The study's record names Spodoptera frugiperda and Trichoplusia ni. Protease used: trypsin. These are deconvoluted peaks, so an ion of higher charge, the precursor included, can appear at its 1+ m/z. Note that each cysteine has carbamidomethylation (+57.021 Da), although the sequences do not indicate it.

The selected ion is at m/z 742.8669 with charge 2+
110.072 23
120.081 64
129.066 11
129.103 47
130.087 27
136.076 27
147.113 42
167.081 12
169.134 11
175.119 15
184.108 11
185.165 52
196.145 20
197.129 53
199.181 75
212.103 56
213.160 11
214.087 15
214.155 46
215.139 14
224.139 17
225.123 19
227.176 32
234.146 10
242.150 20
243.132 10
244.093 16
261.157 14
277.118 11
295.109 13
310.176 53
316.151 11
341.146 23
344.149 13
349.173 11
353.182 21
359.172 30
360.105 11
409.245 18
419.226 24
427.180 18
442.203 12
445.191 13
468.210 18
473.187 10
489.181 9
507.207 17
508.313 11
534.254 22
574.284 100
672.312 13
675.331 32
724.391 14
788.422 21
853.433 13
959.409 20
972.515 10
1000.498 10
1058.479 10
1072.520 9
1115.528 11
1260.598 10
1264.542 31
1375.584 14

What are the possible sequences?
QLQDFETDVVYK
Estimated confidence: 0.99
Close rivals: none

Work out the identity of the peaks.
120.08 imm F, 129.10 y1-H2O+, 130.09 y1-NH3+, 136.08 imm Y, 147.11 y1+, 214.16 a2+, 224.14 b2-H2O+, 225.12 b2-NH3+, 242.15 b2+, 310.18 y2+, 316.15 int(TDV), 353.18 b3-NH3+, 409.25 y3+, 445.19 int(ETDV), 468.21 b4-NH3+, 508.31 y4+, 724.39 y6+, 853.43 y7+, 959.41 b8-H2O+, 1000.50 y8+, 1058.48 b9-H2O+, 1115.53 y9+

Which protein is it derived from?
Tripeptidyl-peptidase 2 (LOC118270623, A0A9R0DX03, Spodoptera frugiperda), residues 214 to 225; the same sequence is also encoded elsewhere (other genes: 1).

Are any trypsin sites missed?
Zero missed sites.

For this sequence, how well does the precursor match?
Calculation gives m/z 742.8670, hence an error of -0.2 ppm.